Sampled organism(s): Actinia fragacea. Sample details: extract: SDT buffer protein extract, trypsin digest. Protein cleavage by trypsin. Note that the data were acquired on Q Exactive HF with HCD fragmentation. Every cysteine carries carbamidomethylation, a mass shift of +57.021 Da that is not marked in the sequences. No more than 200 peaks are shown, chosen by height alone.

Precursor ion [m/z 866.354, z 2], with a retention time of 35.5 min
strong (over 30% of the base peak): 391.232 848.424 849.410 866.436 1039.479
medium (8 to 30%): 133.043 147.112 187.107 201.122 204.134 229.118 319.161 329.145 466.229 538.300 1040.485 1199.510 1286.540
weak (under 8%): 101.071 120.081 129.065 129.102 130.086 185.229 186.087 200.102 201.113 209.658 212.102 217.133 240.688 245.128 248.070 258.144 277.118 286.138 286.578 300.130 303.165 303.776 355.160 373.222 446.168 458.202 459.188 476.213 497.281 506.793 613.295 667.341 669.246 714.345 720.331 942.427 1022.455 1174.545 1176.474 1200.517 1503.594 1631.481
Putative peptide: VEGCSCPNNTFFDGK, 99%
Modifications: only the fixed ones; Elemental formula: C72H106N20O26S2; Matched intensity: 38%; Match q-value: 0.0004; Protein: Mucin-5AC-like (LOC116293413, A0A6P8HLS4)
Marked peaks:
ion	m/z
y1	147.112
y2	204.134
y3	319.161
y4	466.229
y5	613.295
y6	714.345
y8	942.427
y9	1039.479
y10	1199.510
y11	1286.540
y13	1503.594
b2	229.118
b3	286.138
b4	446.168
y1-18	129.102
y1-17	130.086
y2-17	187.107
y9-17	1022.455
a2	201.122
a3	258.144
Imm-F	120.081
Imm-C(cam)	133.043
y9+i	1040.485
y10+i	1200.517